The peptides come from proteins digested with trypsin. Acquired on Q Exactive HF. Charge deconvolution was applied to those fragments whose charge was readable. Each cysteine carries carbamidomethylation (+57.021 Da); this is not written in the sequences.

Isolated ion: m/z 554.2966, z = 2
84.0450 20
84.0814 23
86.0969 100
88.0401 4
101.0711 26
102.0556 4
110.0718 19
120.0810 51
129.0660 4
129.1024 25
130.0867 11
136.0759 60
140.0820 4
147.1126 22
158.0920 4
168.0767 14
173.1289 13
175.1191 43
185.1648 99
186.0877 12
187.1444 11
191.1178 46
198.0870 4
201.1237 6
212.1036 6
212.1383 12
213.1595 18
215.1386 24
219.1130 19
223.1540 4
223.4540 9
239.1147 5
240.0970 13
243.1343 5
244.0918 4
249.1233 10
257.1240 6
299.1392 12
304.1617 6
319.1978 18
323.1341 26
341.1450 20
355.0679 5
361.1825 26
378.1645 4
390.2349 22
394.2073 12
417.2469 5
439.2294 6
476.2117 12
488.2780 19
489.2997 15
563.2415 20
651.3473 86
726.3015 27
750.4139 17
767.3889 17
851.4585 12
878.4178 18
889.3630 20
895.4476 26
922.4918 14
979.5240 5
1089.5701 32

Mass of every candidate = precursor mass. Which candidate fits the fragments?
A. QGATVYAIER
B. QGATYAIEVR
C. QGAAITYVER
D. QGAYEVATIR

Answer A: QGATVYAIER. The counts of b and y ions that match are 11 for A, 7 for B, 7 for C and 6 for D.

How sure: 90%
Labelled peaks:
84.0450: immonium E-18
86.0969: immonium L/I
101.0711: a1
102.0556: immonium E
136.0759: immonium Y
158.0920: a2
168.0767: b2-18
175.1191: y1
186.0877: b2
239.1147: b3-18
240.0970: b3-17
257.1240: b3
304.1617: y2
341.1450: b4-17
417.2469: y3
439.2294: b5-18
488.2780: y4
651.3473: y5
750.4139: y6
851.4585: y7
922.4918: y8
979.5240: y9